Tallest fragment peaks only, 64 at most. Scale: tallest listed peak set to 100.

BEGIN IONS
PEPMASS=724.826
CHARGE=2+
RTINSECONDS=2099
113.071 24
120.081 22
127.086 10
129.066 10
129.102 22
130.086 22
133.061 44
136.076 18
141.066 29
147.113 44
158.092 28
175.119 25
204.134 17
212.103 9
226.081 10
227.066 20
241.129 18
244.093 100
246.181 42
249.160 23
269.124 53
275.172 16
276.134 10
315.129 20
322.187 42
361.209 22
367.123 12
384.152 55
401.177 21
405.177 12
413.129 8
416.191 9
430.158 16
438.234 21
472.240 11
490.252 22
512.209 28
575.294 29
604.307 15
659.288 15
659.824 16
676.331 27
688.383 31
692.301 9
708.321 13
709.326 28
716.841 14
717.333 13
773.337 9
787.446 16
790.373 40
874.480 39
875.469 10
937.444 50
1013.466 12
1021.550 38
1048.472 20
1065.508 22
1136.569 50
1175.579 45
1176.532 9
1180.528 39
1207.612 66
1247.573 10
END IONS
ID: [+26.0157]-GGQDQFNWEDVK 90%
Mods: an acetaldehyde adduct on the N-terminus
Monoisotopic mass: 1447.6368 Da
Explained intensity: 39%
Source protein: Multiple myeloma tumor-associated protein 2 (MMTAG2, Q9BU76)
Organism: Homo sapiens
Order not fixed by the main ion series: G1-G2
Ion assignments: 113.071 = a2; 120.081 = Imm-F; 129.102 = y1-H2O; 130.086 = y1-NH3; 141.066 = b2; 147.113 = y1; 241.129 = a3; 246.181 = y2; 269.124 = b3; 361.209 = y3; 367.123 = b4-NH3; 384.152 = b4; 472.240 = y4-H2O; 490.252 = y4; 512.209 = b5; 676.331 = y5; 790.373 = y6; 937.444 = y7; 1048.472 = y8-NH3; 1065.508 = y8; 1180.528 = y9

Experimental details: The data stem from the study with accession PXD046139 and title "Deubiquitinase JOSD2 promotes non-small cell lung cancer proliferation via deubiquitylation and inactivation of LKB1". In terms of species, the sample is from Homo sapiens. Sample details: material: cell lysate affinity pull-down. Digest: trypsin. Instrument = Q Exactive Plus; fragmentation = HCD.